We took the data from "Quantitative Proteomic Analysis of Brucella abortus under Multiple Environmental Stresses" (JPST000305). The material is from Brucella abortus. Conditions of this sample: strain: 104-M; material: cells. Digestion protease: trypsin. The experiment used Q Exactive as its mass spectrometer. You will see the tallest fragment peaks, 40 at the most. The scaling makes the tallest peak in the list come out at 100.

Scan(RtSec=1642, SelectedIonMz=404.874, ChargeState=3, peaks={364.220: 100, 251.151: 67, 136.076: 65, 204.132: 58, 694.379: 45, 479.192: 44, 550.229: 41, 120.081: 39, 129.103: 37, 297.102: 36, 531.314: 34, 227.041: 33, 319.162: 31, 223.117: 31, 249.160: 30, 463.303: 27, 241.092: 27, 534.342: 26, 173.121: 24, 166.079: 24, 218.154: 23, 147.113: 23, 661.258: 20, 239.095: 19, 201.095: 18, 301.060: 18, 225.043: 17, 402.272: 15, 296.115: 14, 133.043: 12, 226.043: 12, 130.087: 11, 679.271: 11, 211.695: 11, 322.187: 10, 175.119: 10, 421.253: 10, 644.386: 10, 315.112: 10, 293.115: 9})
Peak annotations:
- y1-H2O, 129.10
- y1-NH3, 130.09
- immonium C(cam), 133.04
- y1, 147.11
- y2, 204.13
- b2, 251.15
- y3, 319.16
- int. HLVA, 421.25
- b4, 463.30
- y4, 479.19
- b5, 534.34
- y5, 550.23
- y6-H2O, 661.26
- y6, 679.27
Top hit: LHLVAEAC[Carbamidomethyl]DGK
Reliability: confident, 99%
Lower-ranked matches: none
Modifications: carbamidomethylation on C8
Calculated monoisotopic mass: 1211.5969 Da
Explained intensity: 38%
Backbone bonds with an ion: 8 of 10
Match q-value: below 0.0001
Protein match: Pyruvate kinase (pyk, Q57BD3)
Protein positions: 131-141
Order taken from the database: L1-H2, L3-V4